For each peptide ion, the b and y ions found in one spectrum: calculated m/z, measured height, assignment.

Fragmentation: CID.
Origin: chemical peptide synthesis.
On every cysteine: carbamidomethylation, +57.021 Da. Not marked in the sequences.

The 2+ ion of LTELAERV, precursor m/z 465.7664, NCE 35
215.1390 24 b2+
274.1874 8 y2+
344.1816 12 b3+
358.7005 5 y6++
403.2299 23 y3+
407.2269 33 b7++
409.2243 7 y7++
457.2657 100 b4+
474.2671 46 y4+
528.3028 8 b5+
587.3511 30 y5+
657.3454 2 b6+
716.3937 61 y6+
813.4465 7 b7+
817.4414 6 y7+

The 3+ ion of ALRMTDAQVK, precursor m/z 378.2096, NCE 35
147.1128 3 y1+
171.1184 3 b3++
185.1284 13 b2+
187.6235 2 y3++
223.1421 4 y4++
236.6387 3 b4++
246.1812 5 y2+
280.6556 6 y5++
287.1625 16 b5++
331.1794 13 y6++
341.2296 11 b3+
344.6760 24 b6++
396.6996 2 y7++
444.2238 4 b8++
445.2769 32 y4+
472.2701 5 b4+
474.7502 100 y8++
493.7580 3 b9++
531.2922 24 y9++
560.3038 34 y5+
573.3177 4 b5+
661.3515 8 y6+
688.3447 3 b6+

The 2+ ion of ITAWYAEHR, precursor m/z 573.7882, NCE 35
175.1190 4 y1+
215.1390 8 b2+
286.1761 3 b3+
312.1779 22 y2+
338.1641 2 y5++
431.2037 20 y6++
441.2205 17 y3+
466.7223 100 y7++
472.2554 11 b4+
486.7323 2 b8++
512.2576 52 y4+
517.2462 49 y8++
635.3188 7 b5+
675.3209 99 y5+
706.3559 4 b6+
835.3985 4 b7+
861.4002 48 y6+
932.4373 51 y7+
972.4574 9 b8+
1033.4850 6 y8+

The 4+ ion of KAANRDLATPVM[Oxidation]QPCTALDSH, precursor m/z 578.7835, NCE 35
243.1088 4 y2+
358.1357 4 y3+
379.8840 1 b11+++
402.1713 1 y7++
420.7379 2 b8++
428.8958 64 b12+++
450.6976 78 y8++
471.2198 66 y4+
503.9329 11 b14+++
514.7269 5 y9++
519.7881 2 b10++
542.2569 13 y5+
557.2765 7 b15+++
569.3224 46 b11++
588.2446 4 y10++
590.9590 6 b16+++
614.6381 6 b17+++
643.3046 64 y6+
652.3328 5 b18+++
681.3192 14 y18+++
686.3052 3 y12++
690.6750 3 b19+++
706.8694 100 b13++
719.6857 2 b20+++
728.6772 2 y20+++
736.8290 1 y13++
755.3958 2 b14++
803.3352 5 y7+
835.4111 4 b15++
885.9349 2 b16++
900.3880 38 y8+
921.4535 3 b17++
1028.4465 4 y9+

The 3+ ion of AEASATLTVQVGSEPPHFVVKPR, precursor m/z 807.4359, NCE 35
272.1717 5 y2+
359.1561 3 b4+
373.2396 1 y6++
400.2667 3 y3+
430.1932 4 b5+
441.7690 12 y7++
490.2954 2 y8++
499.3351 2 y4+
531.2409 4 b6+
538.8218 97 y9++
598.4035 5 y5+
603.3431 6 y10++
644.3250 6 b7+
646.8591 17 y11++
675.3699 43 y12++
724.9041 24 y13++
745.3727 8 b8+
788.9333 64 y14++
838.4676 39 y15++
844.4411 4 b9+
882.5308 1 y7+
888.9914 97 y16++
945.5334 51 y17++
961.4863 1 b19++
972.4996 3 b10+
979.5836 1 y8+
996.0573 100 y18++
1031.5758 35 y19++
1071.5681 5 b11+
1075.0680 46 b21++
1076.6364 17 y9+
1110.6104 73 y21++
1123.5944 1 b22++
1128.5895 5 b12+
1215.6216 2 b13+
1344.6642 11 b14+

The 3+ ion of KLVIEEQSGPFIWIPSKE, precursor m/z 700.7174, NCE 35
276.1554 2 y2+
363.1874 2 y3+
380.2054 1 y6++
436.7475 1 y7++
454.3388 3 b4+
460.2402 70 y4+
558.8080 9 y9++
573.3243 17 y5+
583.3813 3 b5+
587.3188 3 y10++
614.8323 7 b11++
630.8348 1 y11++
671.3743 33 b12++
712.4240 2 b6+
759.4036 25 y6+
764.4139 33 b13++
820.9560 100 b14++
823.9067 3 y14++
840.4825 1 b7+
869.4824 3 b15++
872.4876 4 y7+
880.4487 2 y15++
912.9984 3 b16++
927.5146 2 b8+
929.9829 1 y16++
977.0458 10 b17++
984.5360 4 b9+
986.5250 1 y17++
1116.6088 1 y9+
1228.6572 1 b11+
1341.7413 2 b12+

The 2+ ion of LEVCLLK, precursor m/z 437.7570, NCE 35
147.1128 3 y1+
243.1339 40 b2+
260.1969 6 y2+
342.2024 4 b3+
373.2809 4 y3+
502.2330 2 b4+
533.3116 16 y4+
615.3171 4 b5+
632.3800 100 y5+
728.4011 5 b6+
761.4226 12 y6+

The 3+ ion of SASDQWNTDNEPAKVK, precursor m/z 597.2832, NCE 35
393.2294 2 y7++
489.1940 1 b5+
542.3661 3 y5+
558.2882 5 y10++
651.3279 10 y11++
715.3572 9 y12++
772.8706 12 y13++
816.3867 100 y14++
851.9052 2 y15++

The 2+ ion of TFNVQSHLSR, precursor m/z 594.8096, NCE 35
175.1190 3 y1+
249.1234 16 b2+
262.1510 19 y2+
363.1663 24 b3+
364.1959 9 y6++
375.2350 16 y3+
407.6957 1 b7++
413.7301 5 y7++
462.2347 36 b4+
464.2378 1 b8++
470.7516 99 y8++
507.7538 2 b9++
512.2939 28 y4+
544.2858 20 y9++
599.3260 18 y5+
677.3253 5 b6+
727.3846 100 y6+
814.3842 7 b7+
826.4530 38 y7+
927.4683 21 b8+
940.4959 54 y8+
1014.5003 9 b9+